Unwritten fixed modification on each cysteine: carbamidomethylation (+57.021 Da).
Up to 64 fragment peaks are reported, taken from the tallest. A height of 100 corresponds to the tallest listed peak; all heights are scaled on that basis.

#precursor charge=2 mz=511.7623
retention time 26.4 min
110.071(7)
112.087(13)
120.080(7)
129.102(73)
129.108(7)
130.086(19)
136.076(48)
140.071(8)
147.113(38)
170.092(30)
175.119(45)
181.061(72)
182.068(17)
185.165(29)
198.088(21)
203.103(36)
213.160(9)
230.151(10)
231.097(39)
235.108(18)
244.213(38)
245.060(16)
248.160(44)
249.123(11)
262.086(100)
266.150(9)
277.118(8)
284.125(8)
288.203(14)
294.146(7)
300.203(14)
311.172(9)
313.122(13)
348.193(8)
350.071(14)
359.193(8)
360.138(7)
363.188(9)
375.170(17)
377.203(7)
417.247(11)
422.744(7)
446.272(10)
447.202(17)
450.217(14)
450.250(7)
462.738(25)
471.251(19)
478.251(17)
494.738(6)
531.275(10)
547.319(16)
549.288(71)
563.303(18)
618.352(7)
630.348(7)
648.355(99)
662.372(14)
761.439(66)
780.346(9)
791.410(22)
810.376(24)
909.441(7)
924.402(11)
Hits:
  NM(+15.99)IVATETK (secure)
Modifications: oxidation on M2 | Mass error: -1.3 ppm | Explained intensity: 44% | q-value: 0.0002 | Protein: RhoGAP domain containing protein (EHI_182930, C4LV70) | Protein positions: 894-902 | Species: Entamoeba histolytica | Measured neutral mass: 1021.510 Da | Order not shown by the fragments: N1-M2
Ions assigned: b2 = 262.086 | y6 = 648.355 | y1-H2O = 129.102 | y5 = 549.288 | y7 = 761.439 | y2 = 248.160 | y1 = 147.113 | b2-CH4SO = 198.088 | y1-NH3 = 130.086 | y4 = 478.251 | b3 = 375.170 | b2-NH3 = 245.060 | y5-H2O = 531.275 | y2-H2O = 230.151 | b3-CH4SO = 311.172 | y3-H2O = 359.193 | y6-H2O = 630.348 | y3 = 377.203

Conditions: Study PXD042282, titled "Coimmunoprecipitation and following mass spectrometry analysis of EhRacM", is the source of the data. The sample under study is from Entamoeba histolytica HM-1:IMSS. Experimental condition: strain: HM-1:IMSS; material: trophozoites; genotype: empty vector (pEhEx-HA mock); treatment: DSP crosslinking; medium: BIS medium; extract: anti-HA co-immunoprecipitation eluate. The proteins had been digested by trypsin. Instrument used: Orbitrap Fusion Lumos.